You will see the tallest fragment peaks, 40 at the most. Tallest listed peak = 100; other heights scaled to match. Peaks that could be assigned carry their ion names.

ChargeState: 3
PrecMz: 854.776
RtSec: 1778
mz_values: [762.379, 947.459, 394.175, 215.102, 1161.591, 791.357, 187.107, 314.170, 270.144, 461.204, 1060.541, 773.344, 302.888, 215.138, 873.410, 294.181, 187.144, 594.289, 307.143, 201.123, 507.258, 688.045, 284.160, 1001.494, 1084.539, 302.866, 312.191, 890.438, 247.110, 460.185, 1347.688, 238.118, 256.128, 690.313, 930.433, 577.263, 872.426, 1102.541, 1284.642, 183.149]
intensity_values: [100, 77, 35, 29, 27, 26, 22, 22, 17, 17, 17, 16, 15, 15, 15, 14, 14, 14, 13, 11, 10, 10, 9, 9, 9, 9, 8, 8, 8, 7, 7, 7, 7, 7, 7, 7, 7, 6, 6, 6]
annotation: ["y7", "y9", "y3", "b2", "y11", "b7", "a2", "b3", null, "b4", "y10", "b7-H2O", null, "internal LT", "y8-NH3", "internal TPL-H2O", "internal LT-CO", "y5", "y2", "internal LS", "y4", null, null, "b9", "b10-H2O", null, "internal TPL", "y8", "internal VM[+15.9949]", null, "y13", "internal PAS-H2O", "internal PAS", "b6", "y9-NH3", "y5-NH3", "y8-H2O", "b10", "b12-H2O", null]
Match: DVVM[+15.9949]TQTPLTLSVTIGQPASISC[+57.0215]K
Posterior probability: 99%
Mods: oxidation on M4 and carbamidomethylation on C23
Elemental formula: C109H188N28O38S2
Monoisotopic mass: 2561.3081 Da
Stretches of unproven order: D1-V2, T5-Q6, P8-L9, S12-V13, P18-A19, C23-K24

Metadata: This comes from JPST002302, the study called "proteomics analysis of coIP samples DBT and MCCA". Species: Mus musculus. Sample conditions: genotype: wild type; treatment: IgG control pull-down. Cleavage enzyme: trypsin. Spectra were acquired by HCD fragmentation; the instrument was Q Exactive.